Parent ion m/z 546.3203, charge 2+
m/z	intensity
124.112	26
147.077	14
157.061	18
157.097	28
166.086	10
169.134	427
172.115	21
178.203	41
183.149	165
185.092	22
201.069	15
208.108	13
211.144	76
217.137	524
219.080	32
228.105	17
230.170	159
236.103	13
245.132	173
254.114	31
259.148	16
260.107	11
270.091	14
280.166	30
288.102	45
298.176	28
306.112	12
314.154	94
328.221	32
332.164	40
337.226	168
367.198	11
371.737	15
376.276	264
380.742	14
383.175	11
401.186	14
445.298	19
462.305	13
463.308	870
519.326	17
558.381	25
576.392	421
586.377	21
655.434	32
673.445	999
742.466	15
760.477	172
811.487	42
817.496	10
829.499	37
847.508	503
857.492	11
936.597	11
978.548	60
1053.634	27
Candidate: IMSSPLSK(tmt) [0.99]
Mods: a TMT 6/10/11-plex tag on K8
Error: +0.1 ppm
Backbone bonds with an ion: 7 of 7
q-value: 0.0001
Precursor neutral mass: 1090.626 Da
Residues whose order the peaks leave open: none
Fragment ions:
673.445 → y4
463.308 → y2
217.137 → a2
847.508 → y6
576.392 → y3
376.276 → y1
245.132 → b2
760.477 → y5
337.226 → y4++
183.149 → int. PL-CO
230.170 → intact tag
314.154 → b3-H2O
211.144 → int. PL
978.548 → y7
288.102 → int. MSS-H2O
332.164 → b3
829.499 → y6-H2O
219.080 → int. MS
328.221 → y4-H2O++
655.434 → y4-H2O
280.166 → int. SPL-H2O
157.097 → int. SP-CO
298.176 → int. SPL
558.381 → y3-H2O
185.092 → int. SP
445.298 → y2-H2O
742.466 → y5-H2O
201.069 → int. MS-H2O
371.737 → y5-H2O++
380.742 → y5++
401.186 → b4-H2O
306.112 → int. MSS

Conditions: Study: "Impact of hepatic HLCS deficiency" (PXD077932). The sample originates from Mus musculus. Sample conditions: run type: fraction series; material: liver; genotype: Hlcs floxed; time: 24 h fasted; tmt mix: eGFP-injected control and iCre-injected Hlcs liver knockout; fraction: 5. Cleavage enzyme: trypsin. Fragmentation was carried out by HCD, with Orbitrap Fusion Lumos as the instrument.